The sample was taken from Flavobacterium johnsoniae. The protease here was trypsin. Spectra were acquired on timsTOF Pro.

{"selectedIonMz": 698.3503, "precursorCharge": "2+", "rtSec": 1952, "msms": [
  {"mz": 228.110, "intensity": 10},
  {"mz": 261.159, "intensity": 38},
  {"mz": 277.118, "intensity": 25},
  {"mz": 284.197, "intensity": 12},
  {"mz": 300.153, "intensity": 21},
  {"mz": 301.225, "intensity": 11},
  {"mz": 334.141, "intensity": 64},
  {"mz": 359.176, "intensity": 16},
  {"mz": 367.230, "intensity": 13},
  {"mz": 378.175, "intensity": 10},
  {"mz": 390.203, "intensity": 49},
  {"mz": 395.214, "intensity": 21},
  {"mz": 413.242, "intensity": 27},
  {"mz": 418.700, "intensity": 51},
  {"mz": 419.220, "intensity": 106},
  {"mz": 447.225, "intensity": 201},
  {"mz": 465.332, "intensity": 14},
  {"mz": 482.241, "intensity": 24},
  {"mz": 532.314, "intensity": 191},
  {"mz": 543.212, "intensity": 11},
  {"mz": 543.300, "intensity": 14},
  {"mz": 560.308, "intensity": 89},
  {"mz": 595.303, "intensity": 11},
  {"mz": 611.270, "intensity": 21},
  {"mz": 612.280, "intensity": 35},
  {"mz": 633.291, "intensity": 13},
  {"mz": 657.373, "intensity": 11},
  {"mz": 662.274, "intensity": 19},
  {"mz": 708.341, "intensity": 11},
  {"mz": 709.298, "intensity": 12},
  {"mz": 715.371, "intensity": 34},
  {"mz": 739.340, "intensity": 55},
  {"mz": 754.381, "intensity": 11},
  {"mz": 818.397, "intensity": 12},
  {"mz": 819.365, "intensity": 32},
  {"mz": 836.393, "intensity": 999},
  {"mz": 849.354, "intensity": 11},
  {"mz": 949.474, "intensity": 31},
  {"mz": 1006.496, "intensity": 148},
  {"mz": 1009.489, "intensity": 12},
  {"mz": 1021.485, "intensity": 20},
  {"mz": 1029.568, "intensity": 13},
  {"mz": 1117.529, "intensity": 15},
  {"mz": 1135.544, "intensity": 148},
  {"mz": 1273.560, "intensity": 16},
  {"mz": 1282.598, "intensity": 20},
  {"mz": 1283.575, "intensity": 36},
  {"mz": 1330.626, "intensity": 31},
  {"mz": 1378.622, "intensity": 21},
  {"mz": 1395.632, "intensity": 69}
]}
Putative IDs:
  IFEGIPQESYGR (confidence 99%)
PTMs: none; Monoisotopic mass: 1394.6830 Da; From protein: NADH:ubiquinone reductase (non-electrogenic) (SAMN05444388_110134, A0A1M5STV2); Neutral mass: 1394.686 Da
Fragment ions: b(2) = 261.159 | int. FE = 277.118 | int. FEG = 334.141 | y(3)-NH3 = 378.175 | b(3) = 390.203 | y(7)++ = 418.700 | b(4) = 447.225 | y(4) = 482.241 | a(5) = 532.314 | b(5) = 560.308 | y(11)-NH3++ = 633.291 | y(6) = 739.340 | y(7)-NH3 = 819.365 | y(7) = 836.393 | y(8) = 949.474 | y(9) = 1006.496 | y(10)-H2O = 1117.529 | y(10) = 1135.544 | y(11) = 1282.598